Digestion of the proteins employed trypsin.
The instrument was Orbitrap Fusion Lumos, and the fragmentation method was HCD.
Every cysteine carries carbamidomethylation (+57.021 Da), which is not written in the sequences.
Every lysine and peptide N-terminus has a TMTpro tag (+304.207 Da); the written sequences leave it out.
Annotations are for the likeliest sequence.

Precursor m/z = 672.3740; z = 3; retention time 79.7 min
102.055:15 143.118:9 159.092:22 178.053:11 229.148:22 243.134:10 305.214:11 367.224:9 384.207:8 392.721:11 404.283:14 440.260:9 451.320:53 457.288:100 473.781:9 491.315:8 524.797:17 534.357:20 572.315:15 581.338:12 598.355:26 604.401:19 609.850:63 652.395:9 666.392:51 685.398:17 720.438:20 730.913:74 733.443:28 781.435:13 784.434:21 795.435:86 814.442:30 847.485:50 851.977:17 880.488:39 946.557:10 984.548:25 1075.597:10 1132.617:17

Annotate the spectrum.
451.320	y1 +K
598.355	y2 +M[Oxidation]
784.434	y3 +W
392.721	y3^2+
404.283	b1 +V
491.315	b2 +S
604.401	b3 +L
733.443	b4 +E
847.485	b5 +N
946.557	b6 +V
1075.597	b7 +E
1132.617	b8 +G
534.357	y2-64
720.438	y3-64
384.207	y3-17^2+
102.055	immonium E
159.092	immonium W
305.214	cleaved tag

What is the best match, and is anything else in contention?
VSLENVEGVWM[Oxidation]K (99%)

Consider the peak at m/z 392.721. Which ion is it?
The ion y3^2+ accounts for m/z 392.721: the last 3 residues (WMK), charge 2+.

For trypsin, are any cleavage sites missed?
No.

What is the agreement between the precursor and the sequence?
A theoretical m/z of 672.3758 puts the error at -2.6 ppm.

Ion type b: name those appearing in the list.
b1, b2, b3, b4, b5, b6, b7 and b8.